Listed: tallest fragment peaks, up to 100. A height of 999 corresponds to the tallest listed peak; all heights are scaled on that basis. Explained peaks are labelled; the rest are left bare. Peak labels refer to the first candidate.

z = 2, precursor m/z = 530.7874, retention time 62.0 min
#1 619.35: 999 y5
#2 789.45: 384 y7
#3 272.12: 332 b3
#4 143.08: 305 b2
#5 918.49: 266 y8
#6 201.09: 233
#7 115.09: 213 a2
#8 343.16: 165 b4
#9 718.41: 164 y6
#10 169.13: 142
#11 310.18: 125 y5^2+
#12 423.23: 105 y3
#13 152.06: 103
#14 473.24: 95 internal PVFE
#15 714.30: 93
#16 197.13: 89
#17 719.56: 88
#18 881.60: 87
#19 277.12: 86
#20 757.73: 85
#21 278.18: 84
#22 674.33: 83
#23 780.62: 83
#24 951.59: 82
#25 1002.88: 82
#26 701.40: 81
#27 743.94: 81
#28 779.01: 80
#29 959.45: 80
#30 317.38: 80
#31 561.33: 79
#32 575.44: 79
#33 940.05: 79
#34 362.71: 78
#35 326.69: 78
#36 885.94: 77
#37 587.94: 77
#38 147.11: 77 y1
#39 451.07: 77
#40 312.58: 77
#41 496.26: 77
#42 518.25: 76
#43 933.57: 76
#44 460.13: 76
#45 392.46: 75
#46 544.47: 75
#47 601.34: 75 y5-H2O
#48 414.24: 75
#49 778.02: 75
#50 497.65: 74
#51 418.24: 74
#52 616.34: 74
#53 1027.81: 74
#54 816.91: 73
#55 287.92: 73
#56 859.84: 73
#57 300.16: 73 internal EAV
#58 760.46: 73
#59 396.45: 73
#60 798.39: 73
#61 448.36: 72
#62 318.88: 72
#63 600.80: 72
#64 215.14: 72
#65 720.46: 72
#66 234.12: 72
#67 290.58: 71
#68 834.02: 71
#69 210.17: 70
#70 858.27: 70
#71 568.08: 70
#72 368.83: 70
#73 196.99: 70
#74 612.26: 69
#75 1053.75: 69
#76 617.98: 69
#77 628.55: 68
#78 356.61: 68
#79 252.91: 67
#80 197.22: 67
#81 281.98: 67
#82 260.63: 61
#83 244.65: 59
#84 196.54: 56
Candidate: AAEAVPVFEK (prob. 99%)
Monoisotopic mass: 1059.5601 Da
Intensity explained: 38%
Backbone bonds with an ion: 6 of 9
Taxon: Chlamydomonas reinhardtii
Measured neutral mass: 1059.560 Da
Order not fixed by the main ion series: P6-V7, F8-E9

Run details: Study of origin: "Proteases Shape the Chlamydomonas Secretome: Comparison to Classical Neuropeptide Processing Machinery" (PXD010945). Sample from Chlamydomonas reinhardtii. The sample: material: soluble secretome of mating gametes; extract: SDS-PAGE gel slice, tryptic digest. The proteins underwent trypsin digestion. These spectra were measured on Orbitrap Fusion.